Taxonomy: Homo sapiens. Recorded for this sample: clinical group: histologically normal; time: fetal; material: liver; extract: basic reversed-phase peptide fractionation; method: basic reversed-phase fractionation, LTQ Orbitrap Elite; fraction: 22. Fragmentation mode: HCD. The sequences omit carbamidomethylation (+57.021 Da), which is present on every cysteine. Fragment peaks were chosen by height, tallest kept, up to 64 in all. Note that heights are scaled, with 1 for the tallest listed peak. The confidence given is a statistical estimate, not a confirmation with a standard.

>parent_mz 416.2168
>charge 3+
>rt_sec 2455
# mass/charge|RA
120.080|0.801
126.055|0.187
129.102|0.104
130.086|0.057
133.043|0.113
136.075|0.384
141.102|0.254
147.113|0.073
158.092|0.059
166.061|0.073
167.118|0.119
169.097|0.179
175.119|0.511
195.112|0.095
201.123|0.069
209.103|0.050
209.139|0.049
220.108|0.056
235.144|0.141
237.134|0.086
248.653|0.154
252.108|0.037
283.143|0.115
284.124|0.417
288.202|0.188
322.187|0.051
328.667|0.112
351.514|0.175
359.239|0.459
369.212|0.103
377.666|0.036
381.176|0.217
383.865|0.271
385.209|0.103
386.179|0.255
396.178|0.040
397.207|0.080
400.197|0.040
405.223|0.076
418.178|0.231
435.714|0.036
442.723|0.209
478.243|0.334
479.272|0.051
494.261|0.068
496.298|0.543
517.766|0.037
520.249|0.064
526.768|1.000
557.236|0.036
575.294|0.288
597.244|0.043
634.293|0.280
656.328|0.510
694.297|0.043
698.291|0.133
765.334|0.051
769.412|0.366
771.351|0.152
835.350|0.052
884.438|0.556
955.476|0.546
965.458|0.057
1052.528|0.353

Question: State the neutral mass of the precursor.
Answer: 1245.629 Da, where the mass equals 3 times (m/z − 1.00728).

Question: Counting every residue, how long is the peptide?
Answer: The peptide is 11 residues long.

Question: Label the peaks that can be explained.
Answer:
y1	175.119
y2	288.202
y3	359.239
y4	496.298
y4^2	248.653
y5	656.328
y5^2	328.667
y6	769.412
y6^2	385.209
y7	884.438
y7^2	442.723
y8	955.476
y8^2	478.243
y9	1052.528
y9^2	526.768
y9^3	351.514
y10^2	575.294
y10^3	383.865
b2	195.112
y1-NH3	158.092
y4-NH3	479.272
y9-H2O^2	517.766
a2	167.118
int. PA-CO	141.102
int. PA	169.097
int. HA	209.103
int. PAD	284.124
int. HAL	322.187
int. PPAD	381.176
int. PADL	397.207
int. PPADL	494.261
int. PADLC	557.236
int. PADLCH	694.297
C(cam) immonium	133.043

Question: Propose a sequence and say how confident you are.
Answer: PPPADLCHALR (99%)